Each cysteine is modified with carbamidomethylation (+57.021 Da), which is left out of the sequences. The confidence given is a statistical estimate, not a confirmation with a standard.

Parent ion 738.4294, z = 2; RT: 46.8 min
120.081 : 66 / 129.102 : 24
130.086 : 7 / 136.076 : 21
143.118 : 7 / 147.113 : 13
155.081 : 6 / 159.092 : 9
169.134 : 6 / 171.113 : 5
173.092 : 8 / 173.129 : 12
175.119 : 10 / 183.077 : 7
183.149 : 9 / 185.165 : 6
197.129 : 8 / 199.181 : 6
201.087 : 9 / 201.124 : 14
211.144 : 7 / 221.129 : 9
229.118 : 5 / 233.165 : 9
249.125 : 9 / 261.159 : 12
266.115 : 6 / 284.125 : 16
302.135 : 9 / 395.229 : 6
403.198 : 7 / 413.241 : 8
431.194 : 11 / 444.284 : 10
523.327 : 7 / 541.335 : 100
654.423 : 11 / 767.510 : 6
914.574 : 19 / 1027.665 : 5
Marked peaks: 541.335 = y5 | 120.081 = Imm-F | 129.102 = y1-H2O | 914.574 = y8 | 284.125 = b3-H2O | 201.124 = int. SL | 147.113 = y1 | 261.159 = int. FI | 173.129 = int. SL-CO | 431.194 = b4-H2O | 654.423 = y6 | 444.284 = y4 | 249.125 = int. TF | 201.087 = b2 | 302.135 = b3 | 233.165 = int. FI-CO | 221.129 = int. TF-CO | 183.149 = int. IP-CO | 173.092 = a2 | 523.327 = y5-H2O | 130.086 = y1-NH3 | 211.144 = int. IP | 183.077 = b2-H2O | 395.229 = int. IPPS | 767.510 = y7 | 1027.665 = y9
Candidates:
1. EATFIFLIPPSLK | 0.99
Intensity explained: 79%
Bonds covered: 9 of 12
Precursor neutral mass: 1474.844 Da
Residues the ladder does not order: E1-A2, P10-L12

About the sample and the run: Digested with trypsin. For these measurements the instrument was Q Exactive HF and fragmentation was done by HCD.